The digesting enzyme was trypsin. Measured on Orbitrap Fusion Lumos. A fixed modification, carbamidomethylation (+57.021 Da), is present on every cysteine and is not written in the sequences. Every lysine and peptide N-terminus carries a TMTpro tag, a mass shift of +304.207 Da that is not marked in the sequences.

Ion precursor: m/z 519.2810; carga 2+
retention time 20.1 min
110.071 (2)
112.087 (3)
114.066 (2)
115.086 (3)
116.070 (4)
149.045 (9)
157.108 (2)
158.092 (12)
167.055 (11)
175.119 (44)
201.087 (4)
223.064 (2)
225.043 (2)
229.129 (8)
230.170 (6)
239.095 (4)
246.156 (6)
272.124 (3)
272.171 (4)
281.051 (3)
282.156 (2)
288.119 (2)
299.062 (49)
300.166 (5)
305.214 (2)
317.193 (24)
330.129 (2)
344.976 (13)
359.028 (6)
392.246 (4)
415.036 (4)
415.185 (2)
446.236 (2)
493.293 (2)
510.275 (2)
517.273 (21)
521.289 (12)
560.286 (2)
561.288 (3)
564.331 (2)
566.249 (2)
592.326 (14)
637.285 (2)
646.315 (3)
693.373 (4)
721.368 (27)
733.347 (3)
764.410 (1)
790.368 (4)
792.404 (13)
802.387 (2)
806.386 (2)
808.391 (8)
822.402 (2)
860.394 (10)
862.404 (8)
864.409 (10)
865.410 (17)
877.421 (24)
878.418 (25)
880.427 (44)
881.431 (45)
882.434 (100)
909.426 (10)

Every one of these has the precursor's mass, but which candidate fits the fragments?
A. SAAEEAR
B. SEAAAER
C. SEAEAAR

Answer: C

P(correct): 0.99
Fragment annotation: 112.087 = Imm-R-NH3 | 157.108 = y1-H2O | 158.092 = y1-NH3 | 175.119 = y1 | 229.129 = y2-NH3 | 246.156 = y2 | 272.124 = int. AEA | 300.166 = y3-NH3 | 305.214 = cleaved tag | 317.193 = y3 | 330.129 = int. EAE | 392.246 = b1 | 446.236 = y4 | 493.293 = a2 | 510.275 = precursor-H2O^2 | 517.273 = y5 | 521.289 = b2 | 564.331 = a3 | 592.326 = b3 | 646.315 = y6 | 693.373 = a4 | 721.368 = b4 | 764.410 = a5 | 792.404 = b5